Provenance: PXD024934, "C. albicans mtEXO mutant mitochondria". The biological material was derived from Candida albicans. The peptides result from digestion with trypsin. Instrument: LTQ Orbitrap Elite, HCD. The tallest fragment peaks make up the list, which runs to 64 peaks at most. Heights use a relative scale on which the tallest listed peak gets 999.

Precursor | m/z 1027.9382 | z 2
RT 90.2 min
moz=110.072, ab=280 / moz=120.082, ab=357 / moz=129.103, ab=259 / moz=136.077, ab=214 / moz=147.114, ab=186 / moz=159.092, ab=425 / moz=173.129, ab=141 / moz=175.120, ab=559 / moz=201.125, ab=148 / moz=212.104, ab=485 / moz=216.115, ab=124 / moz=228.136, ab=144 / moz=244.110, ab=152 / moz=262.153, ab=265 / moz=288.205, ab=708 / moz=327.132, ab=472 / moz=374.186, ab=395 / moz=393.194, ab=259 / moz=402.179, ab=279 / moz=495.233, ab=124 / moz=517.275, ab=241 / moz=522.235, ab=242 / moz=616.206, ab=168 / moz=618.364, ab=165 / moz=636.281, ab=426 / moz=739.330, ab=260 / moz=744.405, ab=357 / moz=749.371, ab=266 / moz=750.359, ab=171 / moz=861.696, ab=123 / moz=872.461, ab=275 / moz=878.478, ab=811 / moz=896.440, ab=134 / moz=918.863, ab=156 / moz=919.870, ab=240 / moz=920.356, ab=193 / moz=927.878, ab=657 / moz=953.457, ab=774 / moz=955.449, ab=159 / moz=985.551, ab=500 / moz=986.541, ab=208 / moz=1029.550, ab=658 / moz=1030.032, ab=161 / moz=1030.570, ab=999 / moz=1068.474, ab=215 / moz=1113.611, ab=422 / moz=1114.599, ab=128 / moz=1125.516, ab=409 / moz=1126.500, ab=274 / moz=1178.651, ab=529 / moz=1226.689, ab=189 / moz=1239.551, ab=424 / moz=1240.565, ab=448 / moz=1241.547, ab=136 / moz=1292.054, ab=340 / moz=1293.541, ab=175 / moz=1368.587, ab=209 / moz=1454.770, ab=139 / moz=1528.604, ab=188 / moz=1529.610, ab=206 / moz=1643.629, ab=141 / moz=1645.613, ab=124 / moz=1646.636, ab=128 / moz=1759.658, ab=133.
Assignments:
imm(F)	120.08
a(2)	173.13
y(1)	175.12
b(2)	201.13
y(2)	262.15
int PND	327.13
y(3)	393.19
y(4)	522.24
int PNDC[Carbamidomethyl]E	616.21
y(5)	636.28
y(6)	749.37
y(7)	896.44
y(16)-H2O^2+	918.86
y(16)^2+	927.88
y(8)	953.46
y(9)	1068.47
y(10)	1125.52
y(11)	1239.55
y(12)	1368.59
y(13)	1528.60
y(13) M+1	1529.61
y(14)	1643.63
Sequence: ISPNDC[Carbamidomethyl]ENGDGFLNEMSR (very high)
Mods: carbamidomethylation on C6
Calculated mass: 2053.8470 Da
Share of listed intensity explained: 35%
Bonds covered: 15 of 17
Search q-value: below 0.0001
Protein match: GDP-Man:Man(3)GlcNAc(2)-PP-Dol alpha-1,2-mannosyltransferase (ALG11, Q59S72)
Residues: 82-99
Residues whose order the peaks leave open: I1-S2, P3-N4